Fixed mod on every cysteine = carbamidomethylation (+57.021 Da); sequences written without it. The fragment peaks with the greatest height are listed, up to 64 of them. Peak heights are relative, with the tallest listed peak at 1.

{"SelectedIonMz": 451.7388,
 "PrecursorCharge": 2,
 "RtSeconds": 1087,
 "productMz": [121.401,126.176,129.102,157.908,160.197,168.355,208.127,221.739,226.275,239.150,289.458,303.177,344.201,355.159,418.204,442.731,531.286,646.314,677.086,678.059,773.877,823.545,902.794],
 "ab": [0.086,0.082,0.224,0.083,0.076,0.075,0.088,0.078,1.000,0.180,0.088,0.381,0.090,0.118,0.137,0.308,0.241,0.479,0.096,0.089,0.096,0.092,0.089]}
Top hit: QKDLDAGR
Match probability: 0.99
Also possible: none
Mods: none; Molecular formula: C36H63N13O14; Monoisotopic mass: 901.4617 Da; Intensity explained: 43%; Backbone bonds with an ion: 4 of 7; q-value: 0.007; Source protein: Malate synthase (MS1, Q6X898); Species: Chlamydomonas reinhardtii
Fragment matches:
- b2-H2O, 239.150
- y3, 303.177
- b3-NH3, 355.159
- y4, 418.204
- precursor-H2O++, 442.731
- y5, 531.286
- y6, 646.314

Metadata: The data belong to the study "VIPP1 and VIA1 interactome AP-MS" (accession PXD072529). Species in the dataset: Synechocystis sp. PCC 6803 and Chlamydomonas reinhardtii. Digest: trypsin. Fragmentation: HCD.